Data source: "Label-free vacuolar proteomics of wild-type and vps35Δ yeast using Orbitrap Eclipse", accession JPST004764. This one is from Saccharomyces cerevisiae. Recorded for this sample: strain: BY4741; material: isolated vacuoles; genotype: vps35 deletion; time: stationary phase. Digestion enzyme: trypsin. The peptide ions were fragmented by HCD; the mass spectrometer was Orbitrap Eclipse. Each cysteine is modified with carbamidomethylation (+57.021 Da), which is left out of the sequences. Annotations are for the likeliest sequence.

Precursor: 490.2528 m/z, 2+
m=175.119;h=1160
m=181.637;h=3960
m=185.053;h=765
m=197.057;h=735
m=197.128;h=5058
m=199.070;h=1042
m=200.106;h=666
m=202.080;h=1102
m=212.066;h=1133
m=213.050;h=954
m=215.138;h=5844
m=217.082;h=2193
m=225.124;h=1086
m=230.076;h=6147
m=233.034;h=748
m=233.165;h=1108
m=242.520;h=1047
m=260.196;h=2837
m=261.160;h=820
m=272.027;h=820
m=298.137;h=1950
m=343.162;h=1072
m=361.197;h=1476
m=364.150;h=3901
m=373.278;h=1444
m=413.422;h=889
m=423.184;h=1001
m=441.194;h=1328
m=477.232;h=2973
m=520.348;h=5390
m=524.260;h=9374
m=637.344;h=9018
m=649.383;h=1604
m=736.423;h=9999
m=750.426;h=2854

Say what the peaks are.
175.12 → y1 +R
361.20 → y2 +W
524.26 → y3 +Y
637.34 → y4 +L
750.43 → y5 +I
230.08 → b2 +DN
343.16 → b3 +I
212.07 → b2-H2O
213.05 → b2-NH3
202.08 → a2

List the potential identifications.
DNILYWR 0.99

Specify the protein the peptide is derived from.
Vacuolar membrane protein PEP3 (PEP3, P27801), residues 165 to 171.

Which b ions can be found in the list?
b2 and b3.

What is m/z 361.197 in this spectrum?
What appears at m/z 361.197 is y2, namely the last 2 residues (WR), charge 1+.

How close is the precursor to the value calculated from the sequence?
The calculated m/z equals 490.2534; accordingly, the error equals -1.3 ppm.